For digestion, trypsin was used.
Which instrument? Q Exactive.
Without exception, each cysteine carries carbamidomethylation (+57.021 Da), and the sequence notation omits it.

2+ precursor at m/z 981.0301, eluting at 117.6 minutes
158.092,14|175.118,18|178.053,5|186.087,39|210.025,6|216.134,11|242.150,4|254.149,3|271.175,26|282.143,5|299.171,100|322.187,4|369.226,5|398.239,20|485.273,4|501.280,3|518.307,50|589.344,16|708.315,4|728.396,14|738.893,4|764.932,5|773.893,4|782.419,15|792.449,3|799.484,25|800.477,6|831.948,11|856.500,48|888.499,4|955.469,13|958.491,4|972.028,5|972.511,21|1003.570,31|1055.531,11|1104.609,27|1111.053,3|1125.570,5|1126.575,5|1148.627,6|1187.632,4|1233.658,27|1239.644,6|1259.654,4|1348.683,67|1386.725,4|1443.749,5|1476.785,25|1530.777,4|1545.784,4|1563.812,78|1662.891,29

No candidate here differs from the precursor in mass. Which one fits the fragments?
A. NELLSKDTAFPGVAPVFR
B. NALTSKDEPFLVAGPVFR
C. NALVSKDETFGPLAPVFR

C
Matched b and y ions per candidate: 6 for A, 10 for B and 24 for C.

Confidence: 0.99
Annotated peaks:
| m/z | ion |
|---|---|
| 158.092 | a2 |
| 175.118 | y1 |
| 186.087 | b2 |
| 216.134 | int SK |
| 271.175 | a3 |
| 282.143 | b3-17 |
| 299.171 | b3 |
| 322.187 | y2 |
| 398.239 | b4 |
| 485.273 | b5 |
| 501.280 | y4-17 |
| 518.307 | y4 |
| 589.344 | y5 |
| 728.396 | b7 |
| 738.893 | y13^2+ |
| 773.893 | y14-17^2+ |
| 782.419 | y14^2+ |
| 799.484 | y7 |
| 831.948 | y15^2+ |
| 856.500 | y8 |
| 888.499 | y16^2+ |
| 958.491 | b9 |
| 972.028 | precursor-18^2+ |
| 972.511 | precursor-17^2+ |
| 1003.570 | y9 |
| 1104.609 | y10 |
| 1233.658 | y11 |
| 1348.683 | y12 |
| 1443.749 | b14 |
| 1476.785 | y13 |
| 1545.784 | y14-18 |
| 1563.812 | y14 |
| 1662.891 | y15 |